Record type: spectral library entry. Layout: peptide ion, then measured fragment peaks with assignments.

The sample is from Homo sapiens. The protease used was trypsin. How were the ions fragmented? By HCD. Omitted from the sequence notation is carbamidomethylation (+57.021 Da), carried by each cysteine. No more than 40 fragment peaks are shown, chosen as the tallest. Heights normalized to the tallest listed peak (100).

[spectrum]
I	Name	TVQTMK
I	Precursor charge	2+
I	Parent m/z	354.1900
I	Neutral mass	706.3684
#peak_mz Height assignment
128.108 5
129.103 11 y1-H2O
130.088 5 y1-NH3
147.114 12 y1
155.119 4
157.099 2
173.130 100 a2
175.121 2
183.115 1 b2-H2O
184.110 2
194.094 2
201.125 14 b2
212.105 7 QT-H2O internal
213.089 1
228.136 2 VQ internal
230.115 4 QT internal
232.064 1
260.145 2 y2-H2O
268.981 1
278.156 11 y2
285.012 8
303.671 3 y5^2
311.174 1 b3-H2O
325.135 2
329.184 3 b3
343.146 4 QTM-H2O internal
361.156 4 QTM internal
379.204 11 y3
471.242 5
472.228 6
489.253 26 y4-H2O
490.238 38 y4-NH3
507.264 37 y4
514.312 1
606.333 14 y5
Probability correct: 0.90

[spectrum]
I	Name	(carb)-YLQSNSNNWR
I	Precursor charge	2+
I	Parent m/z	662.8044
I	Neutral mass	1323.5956
#peak_mz Height assignment
197.128 4
207.076 50 b1
242.149 14 LQ internal
249.159 22
275.138 4
277.154 11
306.256 4
320.160 16 b2
337.186 4
361.197 11 y2
405.212 7
475.240 7 y3
477.690 4
485.711 5
486.202 5
494.222 19 y8-H2O^2
542.252 5
551.257 4 y9-NH3^2
589.282 10 y4
604.382 5
631.450 4
651.366 4
676.314 20 y5
706.374 6
708.382 6
738.372 5
738.877 5
773.328 4 y6-NH3
790.356 24 y6
819.421 3
831.518 5
851.423 4
859.370 4 y7-H2O
860.363 15 y7-NH3
877.388 100 y7
971.391 4
987.439 7 y8-H2O
988.421 22 y8-NH3
1005.445 53 y8
1118.530 12 y9
Probability correct: 0.99